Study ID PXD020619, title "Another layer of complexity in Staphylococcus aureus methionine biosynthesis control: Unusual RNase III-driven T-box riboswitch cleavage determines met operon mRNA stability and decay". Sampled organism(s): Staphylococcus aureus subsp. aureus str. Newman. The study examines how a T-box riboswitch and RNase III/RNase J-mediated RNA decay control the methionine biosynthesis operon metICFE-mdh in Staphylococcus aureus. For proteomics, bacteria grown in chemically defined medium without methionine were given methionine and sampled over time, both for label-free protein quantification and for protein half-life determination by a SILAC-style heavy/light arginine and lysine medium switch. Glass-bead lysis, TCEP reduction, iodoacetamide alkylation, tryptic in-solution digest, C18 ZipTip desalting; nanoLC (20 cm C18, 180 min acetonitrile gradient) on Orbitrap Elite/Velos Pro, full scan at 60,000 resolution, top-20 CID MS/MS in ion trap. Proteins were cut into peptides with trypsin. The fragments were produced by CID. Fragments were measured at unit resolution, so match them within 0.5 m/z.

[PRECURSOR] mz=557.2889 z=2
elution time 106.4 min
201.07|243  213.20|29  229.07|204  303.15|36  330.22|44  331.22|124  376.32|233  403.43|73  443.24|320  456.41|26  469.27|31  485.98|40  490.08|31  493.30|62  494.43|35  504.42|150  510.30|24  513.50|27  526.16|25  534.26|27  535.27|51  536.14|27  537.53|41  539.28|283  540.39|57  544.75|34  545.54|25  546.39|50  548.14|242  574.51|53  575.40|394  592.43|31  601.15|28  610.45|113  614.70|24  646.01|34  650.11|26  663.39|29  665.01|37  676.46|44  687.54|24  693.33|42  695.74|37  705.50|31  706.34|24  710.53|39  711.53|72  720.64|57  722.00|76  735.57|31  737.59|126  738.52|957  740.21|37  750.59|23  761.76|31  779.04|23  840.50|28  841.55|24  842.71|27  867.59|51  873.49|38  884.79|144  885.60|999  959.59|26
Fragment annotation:
- 229.07: b2
- 376.32: b3
- 403.43: y3
- 443.24: y7++
- 504.42: y4
- 539.28: b4
- 540.39: b4 isotope
- 548.14: p-H2O++
- 575.40: y5
- 592.43: b5-H2O
- 610.45: b5
- 711.53: b6
- 738.52: y6
- 840.50: b7-H2O
- 867.59: y7-H2O
- 885.60: y7
- 959.59: b8
Potential peptides:
1. DLFYATFTK[+8.0142] (confidence 99%)
Elemental formula: C48[13C]6H76N8[15N]2O15
From protein: 2,3-bisphosphoglycerate-independent phosphoglycerate mutase (gpmI, P64269)
Protein positions: 283-291
Species: Staphylococcus aureus